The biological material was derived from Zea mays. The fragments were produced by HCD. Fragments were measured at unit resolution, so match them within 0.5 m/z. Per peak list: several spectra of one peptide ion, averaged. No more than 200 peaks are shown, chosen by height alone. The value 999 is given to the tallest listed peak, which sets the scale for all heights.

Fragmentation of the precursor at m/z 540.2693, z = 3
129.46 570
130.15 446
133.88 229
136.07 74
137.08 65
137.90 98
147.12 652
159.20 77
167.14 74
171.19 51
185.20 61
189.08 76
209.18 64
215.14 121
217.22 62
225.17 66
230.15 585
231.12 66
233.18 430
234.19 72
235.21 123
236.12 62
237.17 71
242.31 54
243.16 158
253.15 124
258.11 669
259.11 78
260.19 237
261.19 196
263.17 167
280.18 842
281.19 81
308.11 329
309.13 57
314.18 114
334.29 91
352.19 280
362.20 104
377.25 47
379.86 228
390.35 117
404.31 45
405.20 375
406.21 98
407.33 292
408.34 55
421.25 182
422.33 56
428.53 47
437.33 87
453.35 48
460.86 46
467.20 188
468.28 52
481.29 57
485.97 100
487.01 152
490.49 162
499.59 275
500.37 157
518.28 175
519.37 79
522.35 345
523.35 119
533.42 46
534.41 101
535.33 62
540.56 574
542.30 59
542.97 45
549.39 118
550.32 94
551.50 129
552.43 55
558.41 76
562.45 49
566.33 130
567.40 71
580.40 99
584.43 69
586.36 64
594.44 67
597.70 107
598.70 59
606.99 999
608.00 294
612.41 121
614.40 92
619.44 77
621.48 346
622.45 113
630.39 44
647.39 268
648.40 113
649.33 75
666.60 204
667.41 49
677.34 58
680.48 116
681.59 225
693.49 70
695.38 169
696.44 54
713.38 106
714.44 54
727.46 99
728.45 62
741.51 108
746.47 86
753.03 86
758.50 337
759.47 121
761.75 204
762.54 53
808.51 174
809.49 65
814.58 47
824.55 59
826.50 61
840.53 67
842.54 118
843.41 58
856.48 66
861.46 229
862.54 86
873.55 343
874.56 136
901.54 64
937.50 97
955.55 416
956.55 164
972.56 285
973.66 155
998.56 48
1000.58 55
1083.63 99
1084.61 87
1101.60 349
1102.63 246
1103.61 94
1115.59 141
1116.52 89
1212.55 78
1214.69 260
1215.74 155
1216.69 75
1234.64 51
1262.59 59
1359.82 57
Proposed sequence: PC(cam)FLEVDHVDFLK - 0.99
Formula: C75H111N17O21S | Calculated mass: 1617.7861 Da | Explained intensity: 44%
Fragment annotation: 147.12 [y1] | 260.19 [y2] | 407.33 [y3] | 522.35 [y4] | 621.48 [y5] | 758.50 [y6] | 379.86 [y6^2] | 873.55 [y7] | 437.33 [y7^2] | 972.56 [y8] | 487.01 [y8^2] | 1101.60 [y9] | 551.50 [y9^2] | 1214.69 [y10] | 681.59 [y11^2] | 761.75 [y12^2] | 258.11 [b2] | 405.20 [b3] | 518.28 [b4] | 647.39 [b5] | 746.47 [b6] | 861.46 [b7] | 998.56 [b8] | 549.39 [b9^2] | 1212.55 [b10] | 606.99 [b10^2] | 680.48 [b11^2] | 856.48 [y7-17] | 1083.63 [y9-18] | 230.15 [a2] | 377.25 [a3] | 534.41 [parent-18^3] | 406.21 [b3 13C] | 408.34 [y3 13C] | 519.37 [b4 13C] | 523.35 [y4 13C] | 622.45 [y5 13C] | 648.40 [b5 13C] | 759.47 [y6 13C] | 862.54 [b7 13C] | 874.56 [y7 13C] | 973.66 [y8 13C] | 1102.63 [y9 13C] | 1215.74 [y10 13C]